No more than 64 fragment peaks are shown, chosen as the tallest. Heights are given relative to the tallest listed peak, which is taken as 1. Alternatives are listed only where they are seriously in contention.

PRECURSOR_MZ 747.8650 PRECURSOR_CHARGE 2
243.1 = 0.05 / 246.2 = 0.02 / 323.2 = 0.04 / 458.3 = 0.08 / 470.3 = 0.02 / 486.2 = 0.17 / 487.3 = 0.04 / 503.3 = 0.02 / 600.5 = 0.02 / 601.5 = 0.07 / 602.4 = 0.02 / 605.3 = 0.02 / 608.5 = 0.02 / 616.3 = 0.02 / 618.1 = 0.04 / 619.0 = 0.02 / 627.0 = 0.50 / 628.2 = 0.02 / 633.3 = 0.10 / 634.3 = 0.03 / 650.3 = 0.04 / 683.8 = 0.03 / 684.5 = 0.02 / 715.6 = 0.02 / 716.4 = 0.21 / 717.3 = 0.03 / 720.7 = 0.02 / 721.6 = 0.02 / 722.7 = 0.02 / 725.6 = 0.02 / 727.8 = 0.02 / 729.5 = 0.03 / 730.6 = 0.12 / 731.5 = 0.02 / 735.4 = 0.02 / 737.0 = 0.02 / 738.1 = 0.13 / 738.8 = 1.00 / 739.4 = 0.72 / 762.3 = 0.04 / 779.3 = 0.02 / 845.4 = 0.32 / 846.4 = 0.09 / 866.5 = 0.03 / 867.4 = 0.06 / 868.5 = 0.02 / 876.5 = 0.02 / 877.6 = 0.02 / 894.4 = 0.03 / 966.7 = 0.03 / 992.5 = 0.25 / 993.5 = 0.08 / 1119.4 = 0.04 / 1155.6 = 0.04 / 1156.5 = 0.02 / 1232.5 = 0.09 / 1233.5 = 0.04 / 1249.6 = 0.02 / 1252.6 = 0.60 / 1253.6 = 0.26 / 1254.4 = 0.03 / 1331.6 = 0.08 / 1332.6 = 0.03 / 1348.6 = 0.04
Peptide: QNPYFEDNQLVK, confident
Modified residues: none
Molecular formula: C67H99N17O22
Monoisotopic mass: 1493.7151 Da
Precursor error: +0.3 ppm
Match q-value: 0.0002
Protein match: Uncharacterized protein (KP509_22G058200, A0A8T2S7J2)
Location: 125-136
Protein's organism: Ceratopteris richardii
Precursor neutral mass: 1493.715 Da
Residues the ladder does not order: N8-L10
Peak assignments:
243.1 b2
246.2 y2
323.2 b3-NH3
486.2 b4-NH3
503.3 b4
601.5 y5
602.4 y5 M+1
627.0 y10^2
633.3 b5-NH3
634.3 b5-NH3 M+1
650.3 b5
683.8 y11^2
716.4 y6
717.3 y6 M+1
738.8 precursor-H2O^2
762.3 b6-NH3
845.4 y7
846.4 y7 M+1
866.5 a7
894.4 b7
992.5 y8
993.5 y8 M+1
1119.4 b9-NH3
1155.6 y9
1156.5 y9 M+1
1232.5 b10-NH3
1233.5 b10-NH3 M+1
1249.6 b10
1252.6 y10
1253.6 y10 M+1
1331.6 b11-NH3
1332.6 b11-NH3 M+1
1348.6 b11

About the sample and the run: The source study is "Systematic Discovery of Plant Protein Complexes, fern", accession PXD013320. Species sampled: Ceratopteris richardii. Native protein complexes of fern (Ceratopteris richardii) frond extract were separated by size exclusion chromatography to profile co-fractionating proteins. Runs are consecutive fractions of a single separation, with no treatment comparison. Sample details: run type: fraction series; material: frond extract; extract: native extract, size exclusion chromatography. The sample was digested using trypsin. MS used: Orbitrap Fusion. Expect fragment mass errors of up to 0.5 m/z.